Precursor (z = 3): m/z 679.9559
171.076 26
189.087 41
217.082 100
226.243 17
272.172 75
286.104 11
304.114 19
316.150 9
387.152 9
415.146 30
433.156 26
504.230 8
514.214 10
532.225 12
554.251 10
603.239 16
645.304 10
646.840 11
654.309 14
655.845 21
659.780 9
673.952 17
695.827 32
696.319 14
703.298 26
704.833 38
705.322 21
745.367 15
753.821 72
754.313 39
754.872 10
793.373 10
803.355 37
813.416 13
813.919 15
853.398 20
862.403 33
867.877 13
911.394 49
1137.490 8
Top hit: TDSEVTSLS(ph)ASSPTRS(ph)PR, probability 0.55; else TDSEVTSLSAS(ph)SPTRS(ph)PR, probability 0.30; else TDSEVTSLSASS(ph)PTRS(ph)PR, probability 0.05
The site of the modification is ambiguous.
Measured neutral mass: 2036.846 Da
Annotation for the leading candidate:
171.076 26 ?
189.087 41 a2+
217.082 100 b2+
226.243 17 ?
272.172 75 y2+
286.104 11 b3-H2O+
304.114 19 b3+
316.150 9 int. SEV
387.152 9 ?
415.146 30 b4-H2O+
433.156 26 b4+
504.230 8 a5+
514.214 10 b5-H2O+
532.225 12 b5+
554.251 10 y10-H3PO4++
603.239 16 y10++
645.304 10 ?
646.840 11 ?
654.309 14 y12-H3PO4++
655.845 21 ?
659.780 9 y11++
673.952 17 p-H2O+++
695.827 32 ?
696.319 14 y5+
703.298 26 y12++
704.833 38 y13-H3PO4++
705.322 21 ?
745.367 15 ?
753.821 72 y13++
754.313 39 ?
754.872 10 ?
793.373 10 y6+
803.355 37 y14++
813.416 13 ?
813.919 15 ?
853.398 20 ?
862.403 33 ?
867.877 13 y15++
911.394 49 y16++
1137.490 8 ?

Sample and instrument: The biological source of the sample is Arabidopsis thaliana. Sample conditions: strain: Col-0; genotype: wild type; material: root; treatment: abscisic acid (ABA); dose: 50 µM; time: 0 min; extract: phosphopeptide enrichment (HAMMOC). The digest was prepared with trypsin. The spectra come from Q Exactive, and fragmentation was by HCD.